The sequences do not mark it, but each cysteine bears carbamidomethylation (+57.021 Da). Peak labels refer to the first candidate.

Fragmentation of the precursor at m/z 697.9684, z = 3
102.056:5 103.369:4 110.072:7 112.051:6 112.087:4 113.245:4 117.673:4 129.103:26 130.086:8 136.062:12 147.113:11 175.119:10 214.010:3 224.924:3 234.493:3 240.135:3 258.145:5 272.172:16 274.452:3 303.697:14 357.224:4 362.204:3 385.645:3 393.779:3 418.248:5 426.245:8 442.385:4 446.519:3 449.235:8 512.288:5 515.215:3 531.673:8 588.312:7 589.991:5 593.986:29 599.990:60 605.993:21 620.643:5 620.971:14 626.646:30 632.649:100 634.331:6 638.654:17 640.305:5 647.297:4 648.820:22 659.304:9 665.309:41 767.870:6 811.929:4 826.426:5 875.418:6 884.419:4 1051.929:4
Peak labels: -
Candidates: unassigned
Observed mass: 2090.883 Da

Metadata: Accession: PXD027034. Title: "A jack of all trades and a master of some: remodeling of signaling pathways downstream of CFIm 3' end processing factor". The sample derives from Homo sapiens. Urea lysis, reduction and alkylation, Lys-C/trypsin digestion, C18 desalting, TMT 6-plex labelling, IMAC phosphopeptide enrichment; nano-LC C18 90 min gradient, Q Exactive HF, top-10 data-dependent acquisition. The experiment used Q Exactive HF as its mass spectrometer.